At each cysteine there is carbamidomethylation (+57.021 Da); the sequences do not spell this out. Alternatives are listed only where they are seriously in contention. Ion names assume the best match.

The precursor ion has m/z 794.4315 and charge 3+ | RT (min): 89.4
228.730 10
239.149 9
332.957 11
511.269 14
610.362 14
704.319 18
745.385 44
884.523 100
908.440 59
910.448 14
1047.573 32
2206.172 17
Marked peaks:
884.523 → y8
908.440 → b7
745.385 → b6
1047.573 → y9
Potential peptides:
  IM(ox)ELLEYIEALYPSLQALQK | low, 60%

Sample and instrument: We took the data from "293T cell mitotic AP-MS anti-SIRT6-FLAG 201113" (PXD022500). Organism(s): Homo sapiens. Sample conditions: strain: HEK293T; material: cells; treatment: paclitaxel (mitotic arrest); time: mitosis; medium: DMEM with 10% fetal bovine serum; extract: anti-FLAG immunoprecipitation, in-gel digest. The proteins were cleaved with trypsin. Spectra were recorded on Q Exactive HF using HCD fragmentation.